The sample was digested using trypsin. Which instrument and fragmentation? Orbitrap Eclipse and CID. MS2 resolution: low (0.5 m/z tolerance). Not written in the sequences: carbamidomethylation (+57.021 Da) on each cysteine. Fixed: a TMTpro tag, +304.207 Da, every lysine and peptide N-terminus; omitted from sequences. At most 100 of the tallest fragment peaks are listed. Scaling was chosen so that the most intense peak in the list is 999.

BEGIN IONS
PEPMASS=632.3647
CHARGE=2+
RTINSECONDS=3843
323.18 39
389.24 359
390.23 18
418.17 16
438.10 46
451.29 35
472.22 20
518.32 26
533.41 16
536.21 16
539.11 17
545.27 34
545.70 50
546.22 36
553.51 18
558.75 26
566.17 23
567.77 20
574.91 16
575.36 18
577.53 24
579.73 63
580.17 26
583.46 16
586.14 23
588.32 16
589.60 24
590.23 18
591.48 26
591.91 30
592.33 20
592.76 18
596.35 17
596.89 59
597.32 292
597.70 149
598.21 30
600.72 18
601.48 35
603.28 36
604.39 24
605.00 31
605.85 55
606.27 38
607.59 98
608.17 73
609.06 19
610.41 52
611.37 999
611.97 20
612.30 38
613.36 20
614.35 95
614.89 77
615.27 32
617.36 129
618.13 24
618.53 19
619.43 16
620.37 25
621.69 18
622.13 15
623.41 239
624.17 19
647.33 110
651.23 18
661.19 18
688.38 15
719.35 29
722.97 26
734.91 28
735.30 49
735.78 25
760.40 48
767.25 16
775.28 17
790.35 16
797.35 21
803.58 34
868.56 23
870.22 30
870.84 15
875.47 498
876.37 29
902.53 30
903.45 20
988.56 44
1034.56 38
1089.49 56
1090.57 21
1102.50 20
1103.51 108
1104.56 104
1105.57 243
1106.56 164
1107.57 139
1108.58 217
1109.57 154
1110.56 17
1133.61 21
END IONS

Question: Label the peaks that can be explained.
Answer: y3 +LTR (389.24), y5 +LD (617.36), y8 +GVE (902.53), b3 +GGV (518.32), b4 +E (647.33), b5 +L (760.40), b6 +D (875.47), b7 +L (988.56), prec-H2O++ (623.41), y3 isotope (390.23), b6 isotope (876.37), y8 isotope (903.45)

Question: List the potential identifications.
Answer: GGVELDLTR
ID confidence: 95%
Lower-ranked matches: none

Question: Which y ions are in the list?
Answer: y3, y5 and y8.